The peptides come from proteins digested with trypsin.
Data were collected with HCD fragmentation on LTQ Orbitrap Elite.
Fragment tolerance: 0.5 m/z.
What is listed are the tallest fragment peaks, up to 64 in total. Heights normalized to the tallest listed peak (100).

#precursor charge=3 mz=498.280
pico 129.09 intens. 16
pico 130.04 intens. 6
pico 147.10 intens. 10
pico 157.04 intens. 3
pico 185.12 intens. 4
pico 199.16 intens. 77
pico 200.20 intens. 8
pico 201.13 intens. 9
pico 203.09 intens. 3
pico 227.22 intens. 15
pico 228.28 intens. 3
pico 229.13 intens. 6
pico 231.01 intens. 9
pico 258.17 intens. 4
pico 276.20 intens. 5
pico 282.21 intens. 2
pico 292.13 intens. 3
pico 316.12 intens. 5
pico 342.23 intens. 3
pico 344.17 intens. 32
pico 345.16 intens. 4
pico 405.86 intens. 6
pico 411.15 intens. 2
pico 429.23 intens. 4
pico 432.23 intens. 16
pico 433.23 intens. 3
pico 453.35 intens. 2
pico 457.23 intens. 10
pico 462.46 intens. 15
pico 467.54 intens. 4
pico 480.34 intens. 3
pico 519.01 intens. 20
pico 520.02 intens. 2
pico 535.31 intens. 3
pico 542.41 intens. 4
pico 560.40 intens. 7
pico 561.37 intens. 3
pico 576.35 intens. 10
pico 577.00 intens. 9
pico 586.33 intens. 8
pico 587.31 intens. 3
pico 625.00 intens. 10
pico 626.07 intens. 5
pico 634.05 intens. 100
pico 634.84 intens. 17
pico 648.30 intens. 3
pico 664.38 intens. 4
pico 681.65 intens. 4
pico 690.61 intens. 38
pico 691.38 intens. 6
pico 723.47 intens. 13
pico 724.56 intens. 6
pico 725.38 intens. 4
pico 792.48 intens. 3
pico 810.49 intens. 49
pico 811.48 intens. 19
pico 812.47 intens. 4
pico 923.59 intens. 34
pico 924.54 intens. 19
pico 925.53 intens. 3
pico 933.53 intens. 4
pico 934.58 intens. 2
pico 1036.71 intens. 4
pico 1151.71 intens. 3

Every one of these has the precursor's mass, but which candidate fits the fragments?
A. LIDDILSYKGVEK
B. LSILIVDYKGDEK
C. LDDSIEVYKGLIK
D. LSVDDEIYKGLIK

Candidate A, LIDDILSYKGVEK. Ion types: b and y; matched: 19 for A, 5 for B, 6 for C and 4 for D.

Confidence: 0.99
Peak annotations: {"129.09": "y1-H2O", "147.10": "y1", "199.16": "a2", "227.22": "b2", "258.17": "y2-H2O", "276.20": "y2", "342.23": "b3", "405.86": "y7^2", "429.23": "a4", "432.23": "y4", "433.23": "y4 iso1", "457.23": "b4", "462.46": "y8^2", "519.01": "y9^2", "560.40": "y5", "561.37": "y5 iso1", "576.35": "y10^2", "625.00": "y11-H2O^2", "634.05": "y11^2", "690.61": "y12^2", "723.47": "y6", "724.56": "y6 iso1", "792.48": "y7-H2O", "810.49": "y7", "811.48": "y7 iso1", "923.59": "y8", "924.54": "y8 iso1", "933.53": "b8", "934.58": "b8 iso1", "1036.71": "y9", "1151.71": "y10"}